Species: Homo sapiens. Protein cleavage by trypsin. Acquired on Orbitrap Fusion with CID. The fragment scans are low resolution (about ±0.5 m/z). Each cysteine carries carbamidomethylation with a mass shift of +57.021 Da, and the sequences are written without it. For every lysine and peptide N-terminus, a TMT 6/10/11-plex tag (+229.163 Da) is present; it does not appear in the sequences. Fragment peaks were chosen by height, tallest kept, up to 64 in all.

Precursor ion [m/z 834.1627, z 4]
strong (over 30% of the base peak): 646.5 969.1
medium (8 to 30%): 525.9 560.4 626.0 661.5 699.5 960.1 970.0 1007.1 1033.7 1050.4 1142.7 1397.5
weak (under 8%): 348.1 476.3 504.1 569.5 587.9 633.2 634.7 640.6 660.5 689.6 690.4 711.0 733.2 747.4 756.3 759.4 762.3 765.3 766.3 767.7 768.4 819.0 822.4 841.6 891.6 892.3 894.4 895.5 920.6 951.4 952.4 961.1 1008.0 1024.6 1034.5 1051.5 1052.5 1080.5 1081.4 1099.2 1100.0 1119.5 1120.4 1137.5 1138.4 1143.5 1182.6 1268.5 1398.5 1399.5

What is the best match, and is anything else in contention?
DFSSVEGVSMEPGTFNVFPCYQLHK
Confidence: 0.99
Other contenders: none

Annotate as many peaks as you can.
mz,ion
587.9,y7 2+
661.5,y8 2+
711.0,y9 2+
841.6,y11 2+
920.6,y13 2+
969.1,y14 2+
646.5,y14 3+
1033.7,y15 2+
1099.2,y16 2+
1142.7,y17 2+
765.3,b5
894.4,b6
951.4,b7
1050.4,b8
525.9,b8 2+
1137.5,b9
1397.5,b11
699.5,b11 2+
1007.1,b17 2+
1080.5,b18 2+
960.1,y14-H2O 2+
1024.6,y15-H2O 2+
1119.5,b9-H2O
766.3,b5 isotope
895.5,b6 isotope
952.4,b7 isotope
1051.5,b8 isotope
1120.4,b9-H2O isotope
1138.4,b9 isotope
1398.5,b11 isotope

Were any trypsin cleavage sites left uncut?
Missed cleavages: none.